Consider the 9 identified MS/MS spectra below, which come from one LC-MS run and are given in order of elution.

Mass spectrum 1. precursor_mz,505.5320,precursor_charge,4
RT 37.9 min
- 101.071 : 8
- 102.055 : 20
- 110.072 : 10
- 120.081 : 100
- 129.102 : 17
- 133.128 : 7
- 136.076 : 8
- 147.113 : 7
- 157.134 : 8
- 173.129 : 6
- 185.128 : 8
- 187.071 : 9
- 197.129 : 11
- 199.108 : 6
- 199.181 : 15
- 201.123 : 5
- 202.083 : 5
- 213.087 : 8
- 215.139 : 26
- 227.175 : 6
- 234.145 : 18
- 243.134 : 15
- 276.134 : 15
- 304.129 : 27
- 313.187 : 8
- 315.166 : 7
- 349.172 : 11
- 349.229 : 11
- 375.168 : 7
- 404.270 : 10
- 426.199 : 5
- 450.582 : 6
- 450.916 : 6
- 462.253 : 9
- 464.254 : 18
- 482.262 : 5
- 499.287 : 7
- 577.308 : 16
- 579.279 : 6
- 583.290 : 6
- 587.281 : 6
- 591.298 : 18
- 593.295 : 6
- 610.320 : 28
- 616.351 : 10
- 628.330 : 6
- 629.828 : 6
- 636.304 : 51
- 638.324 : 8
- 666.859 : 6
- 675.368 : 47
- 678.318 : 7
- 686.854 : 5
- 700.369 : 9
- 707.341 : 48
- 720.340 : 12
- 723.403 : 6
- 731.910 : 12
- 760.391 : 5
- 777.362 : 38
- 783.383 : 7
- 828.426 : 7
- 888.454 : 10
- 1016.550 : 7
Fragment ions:
760.391,y6
888.454,y7
1016.550,y8
577.308,y9 2+
675.368,y11 2+
450.582,y11 3+
731.910,y12 2+
243.134,b2
666.859,y11-NH3 2+
723.403,y12-NH3 2+
426.199,b4-H2O
215.139,a2
101.071,imm Q
102.055,imm E
110.072,imm H
450.916,y11 3+ isotope
Ranking:
* LENSIIPVHKQTENLQR	0.90

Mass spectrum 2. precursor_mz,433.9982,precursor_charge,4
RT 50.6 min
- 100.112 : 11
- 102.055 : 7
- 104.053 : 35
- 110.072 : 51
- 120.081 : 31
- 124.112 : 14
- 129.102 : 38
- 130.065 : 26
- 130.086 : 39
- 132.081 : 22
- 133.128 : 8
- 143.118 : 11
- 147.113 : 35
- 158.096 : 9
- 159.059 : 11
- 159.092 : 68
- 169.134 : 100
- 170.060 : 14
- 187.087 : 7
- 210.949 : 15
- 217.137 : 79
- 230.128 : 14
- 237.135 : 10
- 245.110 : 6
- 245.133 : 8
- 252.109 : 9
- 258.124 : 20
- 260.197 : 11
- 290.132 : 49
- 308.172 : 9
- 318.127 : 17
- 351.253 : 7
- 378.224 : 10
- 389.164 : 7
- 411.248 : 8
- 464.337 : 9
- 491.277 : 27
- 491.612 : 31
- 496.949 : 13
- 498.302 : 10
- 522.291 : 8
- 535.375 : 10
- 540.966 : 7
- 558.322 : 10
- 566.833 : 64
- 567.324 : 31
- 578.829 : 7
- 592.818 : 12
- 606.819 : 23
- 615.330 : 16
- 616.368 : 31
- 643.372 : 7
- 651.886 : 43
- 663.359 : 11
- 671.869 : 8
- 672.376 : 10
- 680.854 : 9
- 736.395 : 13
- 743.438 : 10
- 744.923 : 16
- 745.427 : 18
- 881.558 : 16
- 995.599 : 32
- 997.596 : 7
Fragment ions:
147.113,y1
260.197,y2
881.558,y8
995.599,y9
498.302,y9 2+
566.833,y10 2+
378.224,y10 3+
616.368,y11 2+
411.248,y11 3+
651.886,y12 2+
744.923,y13 2+
496.949,y13 3+
245.133,b2
680.854,b12 2+
129.102,y1-H2O
130.086,y1-NH3
558.322,y10-NH3 2+
643.372,y12-NH3 2+
217.137,a2
230.128,internal-WA-CO
237.135,internal-VH
252.109,internal-HN
258.124,internal-WA
290.132,internal-MW-CO
308.172,internal-AVH
318.127,internal-MW
389.164,internal-MWA
104.053,imm M
110.072,imm H
159.092,imm W
745.427,y13 2+ isotope
Ranking:
* IMWAVHNGTRPPLIK	0.99

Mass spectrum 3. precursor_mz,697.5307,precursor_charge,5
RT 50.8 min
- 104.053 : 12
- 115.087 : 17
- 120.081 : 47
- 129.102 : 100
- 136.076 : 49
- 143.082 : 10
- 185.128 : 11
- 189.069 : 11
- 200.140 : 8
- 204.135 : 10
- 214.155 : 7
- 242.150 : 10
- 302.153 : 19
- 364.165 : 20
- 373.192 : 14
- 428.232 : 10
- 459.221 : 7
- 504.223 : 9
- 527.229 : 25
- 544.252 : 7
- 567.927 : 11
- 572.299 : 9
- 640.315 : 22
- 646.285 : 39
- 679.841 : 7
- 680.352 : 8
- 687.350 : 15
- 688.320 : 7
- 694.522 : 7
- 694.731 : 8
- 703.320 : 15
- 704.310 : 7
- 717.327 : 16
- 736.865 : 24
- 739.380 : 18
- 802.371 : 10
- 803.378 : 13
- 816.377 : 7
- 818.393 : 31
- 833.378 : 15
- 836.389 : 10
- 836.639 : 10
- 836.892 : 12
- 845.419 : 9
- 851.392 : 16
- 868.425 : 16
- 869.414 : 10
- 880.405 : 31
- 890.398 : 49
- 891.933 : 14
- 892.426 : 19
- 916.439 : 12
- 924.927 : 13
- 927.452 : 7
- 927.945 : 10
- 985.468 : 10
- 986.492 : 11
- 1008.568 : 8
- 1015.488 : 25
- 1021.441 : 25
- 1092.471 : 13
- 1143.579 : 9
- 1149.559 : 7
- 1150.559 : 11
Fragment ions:
204.135,y2
364.165,y3
527.229,y4
640.315,y5
739.380,y6
868.425,y7
1015.488,y8
1143.579,y9
572.299,y9 2+
679.841,y11 2+
736.865,y12 2+
818.393,y13 2+
891.933,y14 2+
927.452,y15 2+
880.405,y22 3+
143.082,b2
646.285,b6
717.327,b7
845.419,b8
544.252,b15 3+
851.392,b16 2+
567.927,b16 3+
924.927,b17 2+
129.102,y1-H2O
115.087,a2
200.140,internal-AK
104.053,imm M
120.081,imm F
136.076,imm Y
Ranking:
* AAMKEDAKPSKDNEDAFYNSQKFEVLYC(cam)GK	0.99

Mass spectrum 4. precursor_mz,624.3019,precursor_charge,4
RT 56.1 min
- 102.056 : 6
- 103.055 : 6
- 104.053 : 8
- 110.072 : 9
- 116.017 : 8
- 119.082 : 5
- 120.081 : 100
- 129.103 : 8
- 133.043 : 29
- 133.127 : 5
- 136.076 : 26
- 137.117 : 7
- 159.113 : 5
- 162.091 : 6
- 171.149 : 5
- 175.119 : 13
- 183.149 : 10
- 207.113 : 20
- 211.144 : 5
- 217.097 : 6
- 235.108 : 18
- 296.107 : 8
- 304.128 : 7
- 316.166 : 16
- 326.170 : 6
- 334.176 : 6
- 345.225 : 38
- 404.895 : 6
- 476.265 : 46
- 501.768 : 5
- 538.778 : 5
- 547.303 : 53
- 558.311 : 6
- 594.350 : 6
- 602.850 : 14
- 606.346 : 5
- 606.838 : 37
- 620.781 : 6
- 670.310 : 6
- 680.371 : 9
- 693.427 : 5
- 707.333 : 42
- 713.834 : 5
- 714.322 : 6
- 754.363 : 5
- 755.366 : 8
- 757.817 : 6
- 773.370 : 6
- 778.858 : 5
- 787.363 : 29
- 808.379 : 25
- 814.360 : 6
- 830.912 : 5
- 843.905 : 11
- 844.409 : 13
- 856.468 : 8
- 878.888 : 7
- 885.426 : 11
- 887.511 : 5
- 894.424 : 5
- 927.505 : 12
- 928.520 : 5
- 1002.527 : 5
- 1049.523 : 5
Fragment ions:
175.119,y1
345.225,y3
476.265,y4
547.303,y5
707.333,y6
808.379,y7
1049.523,y10
235.108,b2
334.176,b3
787.363,b14 2+
843.905,b15 2+
894.424,b16 2+
217.097,b2-H2O
316.166,b3-H2O
778.858,b14-NH3 2+
885.426,b16-H2O 2+
207.113,a2
104.053,imm M
110.072,imm H
120.081,imm F
133.043,imm C(cam)
844.409,b15 2+ isotope
Ranking:
* FSVVSDKNHM(ox)HFGAITC(cam)AMGIR	0.90

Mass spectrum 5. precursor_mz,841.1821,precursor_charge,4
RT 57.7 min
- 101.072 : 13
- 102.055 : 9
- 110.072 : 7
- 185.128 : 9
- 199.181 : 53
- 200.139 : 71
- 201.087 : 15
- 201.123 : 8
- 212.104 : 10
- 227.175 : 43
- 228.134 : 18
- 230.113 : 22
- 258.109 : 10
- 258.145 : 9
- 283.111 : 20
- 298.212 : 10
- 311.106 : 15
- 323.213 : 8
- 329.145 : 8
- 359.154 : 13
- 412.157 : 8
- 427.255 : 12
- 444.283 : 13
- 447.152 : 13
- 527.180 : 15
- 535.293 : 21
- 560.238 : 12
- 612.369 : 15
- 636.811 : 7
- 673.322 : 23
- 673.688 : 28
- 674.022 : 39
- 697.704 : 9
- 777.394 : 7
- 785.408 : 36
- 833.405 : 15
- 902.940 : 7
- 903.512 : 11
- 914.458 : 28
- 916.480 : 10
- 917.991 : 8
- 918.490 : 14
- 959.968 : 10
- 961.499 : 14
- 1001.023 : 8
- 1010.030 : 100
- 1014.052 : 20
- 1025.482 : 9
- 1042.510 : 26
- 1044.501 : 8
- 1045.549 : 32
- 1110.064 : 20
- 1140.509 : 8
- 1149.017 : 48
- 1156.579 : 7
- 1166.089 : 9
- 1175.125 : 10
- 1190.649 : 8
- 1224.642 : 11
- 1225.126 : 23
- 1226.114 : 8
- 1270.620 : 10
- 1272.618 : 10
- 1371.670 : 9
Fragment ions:
444.283,y4
612.369,y6
903.512,y9
917.991,y18 2+
961.499,y19 2+
1010.030,y20 2+
673.688,y20 3+
1045.549,y21 2+
1110.064,y22 2+
1224.642,y24 2+
227.175,b2
298.212,b3
427.255,b4
673.322,b6
914.458,b8
1272.618,b11
1001.023,y20-H2O 2+
199.181,a2
329.145,internal-QEA
359.154,internal-TQE
447.152,internal-AEMD
101.072,imm Q
102.055,imm E
110.072,imm H
674.022,y20 3+ isotope
918.490,y18 2+ isotope
Ranking:
* LLAEMDIQTQEAPSSTSQELGTKGPHPAPLSK	0.90

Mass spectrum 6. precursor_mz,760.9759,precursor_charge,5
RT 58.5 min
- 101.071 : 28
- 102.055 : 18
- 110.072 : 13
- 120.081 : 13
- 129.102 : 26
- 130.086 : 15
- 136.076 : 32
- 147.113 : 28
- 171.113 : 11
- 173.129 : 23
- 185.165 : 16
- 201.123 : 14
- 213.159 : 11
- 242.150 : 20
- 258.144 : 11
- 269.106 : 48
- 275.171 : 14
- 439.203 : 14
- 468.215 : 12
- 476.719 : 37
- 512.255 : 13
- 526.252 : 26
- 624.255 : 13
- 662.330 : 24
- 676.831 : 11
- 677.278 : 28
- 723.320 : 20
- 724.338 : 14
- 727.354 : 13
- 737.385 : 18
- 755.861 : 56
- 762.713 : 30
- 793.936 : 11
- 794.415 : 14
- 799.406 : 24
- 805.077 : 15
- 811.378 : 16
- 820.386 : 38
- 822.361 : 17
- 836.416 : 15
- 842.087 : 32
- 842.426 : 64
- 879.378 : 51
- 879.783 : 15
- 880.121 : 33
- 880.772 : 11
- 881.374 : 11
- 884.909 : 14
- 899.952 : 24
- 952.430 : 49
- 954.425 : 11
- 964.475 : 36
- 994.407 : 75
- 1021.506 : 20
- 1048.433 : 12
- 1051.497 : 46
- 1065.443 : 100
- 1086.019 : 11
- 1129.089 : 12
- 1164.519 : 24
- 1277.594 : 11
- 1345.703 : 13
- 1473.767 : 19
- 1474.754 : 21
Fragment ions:
147.113,y1
275.171,y2
662.330,y5
822.361,y6
879.378,y7
994.407,y8
1065.443,y9
1164.519,y10
1277.594,y11
269.106,b2
624.255,b7
723.320,b8
952.430,b11
476.719,b11 2+
1051.497,b12
526.252,b12 2+
799.406,b23 3+
842.087,b24 3+
879.783,b25 3+
129.102,y1-H2O
130.086,y1-NH3
258.144,y2-NH3
439.203,b10-H2O 2+
171.113,internal-VA
173.129,internal-VT-CO
185.165,internal-LV-CO
201.123,internal-VT
213.159,internal-LV
242.150,internal-IQ
101.071,imm Q
102.055,imm E
110.072,imm H
136.076,imm Y
842.426,b24 3+ isotope
880.121,b25 3+ isotope
Ranking:
* MHGGGPSVTAGVPLKKEYTEENIQLVADGC(cam)C(cam)NLQK	0.90

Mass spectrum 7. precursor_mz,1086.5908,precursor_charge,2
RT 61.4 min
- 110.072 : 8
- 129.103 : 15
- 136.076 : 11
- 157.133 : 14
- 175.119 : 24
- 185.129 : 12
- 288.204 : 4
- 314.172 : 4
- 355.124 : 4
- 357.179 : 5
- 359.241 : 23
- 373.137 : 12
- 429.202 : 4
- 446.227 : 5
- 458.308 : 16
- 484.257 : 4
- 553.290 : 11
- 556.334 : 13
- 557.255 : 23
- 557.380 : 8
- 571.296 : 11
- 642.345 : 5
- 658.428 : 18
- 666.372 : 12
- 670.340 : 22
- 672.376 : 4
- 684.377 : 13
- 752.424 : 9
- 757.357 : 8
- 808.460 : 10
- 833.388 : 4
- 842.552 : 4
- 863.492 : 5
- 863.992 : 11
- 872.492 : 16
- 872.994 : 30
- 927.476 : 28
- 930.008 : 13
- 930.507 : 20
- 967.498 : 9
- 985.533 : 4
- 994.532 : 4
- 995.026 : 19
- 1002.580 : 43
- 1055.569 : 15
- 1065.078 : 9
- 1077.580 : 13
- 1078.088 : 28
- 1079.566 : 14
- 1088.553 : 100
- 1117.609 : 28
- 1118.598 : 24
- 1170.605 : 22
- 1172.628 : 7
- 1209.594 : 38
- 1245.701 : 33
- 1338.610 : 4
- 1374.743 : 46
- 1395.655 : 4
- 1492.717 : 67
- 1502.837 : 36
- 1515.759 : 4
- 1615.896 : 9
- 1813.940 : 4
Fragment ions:
175.119,y1
288.204,y2
359.241,y3
458.308,y4
557.380,y5
658.428,y6
842.552,y8
1002.580,y9
1117.609,y10
1245.701,y11
1374.743,y12
1502.837,y13
808.460,y14 2+
872.492,y15 2+
930.008,y16 2+
994.532,y17 2+
185.129,b2
314.172,b3
429.202,b4
557.255,b5
670.340,b6
927.476,b8
1055.569,b9
1170.605,b10
1813.940,b16
863.492,y15-H2O 2+
863.992,y15-NH3 2+
157.133,a2
642.345,a6
1077.580,prec-H2O 2+
1078.088,prec-NH3 2+
355.124,internal-EDQ-H2O
357.179,internal-DQL
373.137,internal-EDQ
872.994,y15 2+ isotope
930.507,y16 2+ isotope
Ranking:
* AIEDQLKEKDC(cam)ALTVVALR	0.99

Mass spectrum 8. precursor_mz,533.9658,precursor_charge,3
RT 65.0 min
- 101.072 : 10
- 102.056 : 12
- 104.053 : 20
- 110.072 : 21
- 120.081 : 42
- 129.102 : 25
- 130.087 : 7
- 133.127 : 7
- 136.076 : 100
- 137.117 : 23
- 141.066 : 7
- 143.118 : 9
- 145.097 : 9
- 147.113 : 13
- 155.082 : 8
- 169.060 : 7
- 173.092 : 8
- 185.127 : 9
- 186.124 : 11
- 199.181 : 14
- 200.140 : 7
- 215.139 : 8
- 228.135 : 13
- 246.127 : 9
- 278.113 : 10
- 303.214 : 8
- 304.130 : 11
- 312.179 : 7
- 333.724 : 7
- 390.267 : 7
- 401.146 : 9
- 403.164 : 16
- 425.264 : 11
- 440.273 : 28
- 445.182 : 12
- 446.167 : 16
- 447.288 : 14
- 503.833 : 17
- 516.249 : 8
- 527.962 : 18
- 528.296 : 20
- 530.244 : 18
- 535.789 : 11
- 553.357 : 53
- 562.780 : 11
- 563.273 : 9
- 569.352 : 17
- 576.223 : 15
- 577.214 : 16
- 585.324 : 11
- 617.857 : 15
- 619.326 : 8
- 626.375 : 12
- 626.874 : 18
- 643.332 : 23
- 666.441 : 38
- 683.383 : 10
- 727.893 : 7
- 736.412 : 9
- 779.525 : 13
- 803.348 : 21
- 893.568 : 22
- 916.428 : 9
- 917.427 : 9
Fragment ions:
147.113,y1
303.214,y2
440.273,y3
553.357,y4
666.441,y5
333.724,y5 2+
779.525,y6
390.267,y6 2+
893.568,y7
447.288,y7 2+
503.833,y8 2+
569.352,y9 2+
626.375,y10 2+
736.412,y12 2+
129.102,y1-H2O
130.087,y1-NH3
617.857,y10-NH3 2+
169.060,b2-NH3
445.182,b4-H2O
446.167,b4-NH3
576.223,b5-H2O
577.214,b5-NH3
803.348,b7-H2O
916.428,b8-H2O
917.427,b8-NH3
101.072,a1
527.962,prec-H2O 3+
200.140,internal-LN-CO
228.135,internal-LN
278.113,internal-YN
104.053,imm M
110.072,imm H
136.076,imm Y
528.296,prec-H2O 3+ isotope
626.874,y10 2+ isotope
Ranking:
* QGYNMLNLLIHRK	0.99

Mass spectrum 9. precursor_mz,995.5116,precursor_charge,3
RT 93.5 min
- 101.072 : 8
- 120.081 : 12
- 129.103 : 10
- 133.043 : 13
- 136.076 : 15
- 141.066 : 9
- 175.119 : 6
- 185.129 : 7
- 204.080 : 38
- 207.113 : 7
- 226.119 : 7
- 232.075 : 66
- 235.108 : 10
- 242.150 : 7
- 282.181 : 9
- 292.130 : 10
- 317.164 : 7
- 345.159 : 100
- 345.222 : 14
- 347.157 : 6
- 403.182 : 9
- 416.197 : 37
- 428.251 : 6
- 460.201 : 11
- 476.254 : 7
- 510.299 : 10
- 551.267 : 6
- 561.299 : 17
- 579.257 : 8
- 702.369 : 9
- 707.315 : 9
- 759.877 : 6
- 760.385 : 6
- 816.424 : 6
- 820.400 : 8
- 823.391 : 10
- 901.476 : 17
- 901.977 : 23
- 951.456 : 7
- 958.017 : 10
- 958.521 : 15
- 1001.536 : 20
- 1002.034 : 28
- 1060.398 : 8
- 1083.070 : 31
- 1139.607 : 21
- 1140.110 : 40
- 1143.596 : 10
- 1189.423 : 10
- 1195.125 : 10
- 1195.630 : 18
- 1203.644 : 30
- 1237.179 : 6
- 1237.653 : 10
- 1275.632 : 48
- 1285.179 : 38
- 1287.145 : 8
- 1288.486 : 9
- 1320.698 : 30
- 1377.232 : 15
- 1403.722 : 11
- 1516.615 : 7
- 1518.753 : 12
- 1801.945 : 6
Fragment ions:
175.119,y1
345.222,y3
561.299,y5
823.391,y7
951.456,y8
1275.632,y11
1403.722,y12
702.369,y12 2+
1518.753,y13
759.877,y13 2+
816.424,y14 2+
1801.945,y16
901.476,y16 2+
958.017,y17 2+
1001.536,y18 2+
1083.070,y19 2+
1139.607,y20 2+
1203.644,y21 2+
1285.179,y22 2+
1320.698,y23 2+
1377.232,y24 2+
232.075,b2
345.159,b3
416.197,b4
579.257,b5
707.315,b6
820.400,b7
1195.125,y21-NH3 2+
133.043,a1
204.080,a2
317.164,a3
551.267,a5
185.129,internal-AL
207.113,internal-AY-CO
235.108,internal-AY
242.150,internal-QL
292.130,internal-YQ
476.254,internal-LAYQ
101.072,imm Q
120.081,imm F
136.076,imm Y
760.385,y13 2+ isotope
901.977,y16 2+ isotope
958.521,y17 2+ isotope
1002.034,y18 2+ isotope
1140.110,y20 2+ isotope
1195.630,y21-NH3 2+ isotope
Ranking:
* C(cam)ALAYQLYSLGLIDKPNLQFDTDAVR	0.99

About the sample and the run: Species of origin: Homo sapiens. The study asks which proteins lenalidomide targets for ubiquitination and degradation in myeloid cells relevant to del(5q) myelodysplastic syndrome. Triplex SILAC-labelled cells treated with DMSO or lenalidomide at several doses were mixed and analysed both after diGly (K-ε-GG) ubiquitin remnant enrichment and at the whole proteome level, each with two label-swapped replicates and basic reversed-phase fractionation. The sample: extract: whole proteome; method: triplex SILAC (light/medium/heavy), basic reversed-phase fractionation, Q Exactive; silac mix: light DMSO, medium lenalidomide 1 uM, heavy lenalidomide 10 uM; fraction: 06. Digestion of the proteins employed trypsin. MS/MS fragmentation: HCD.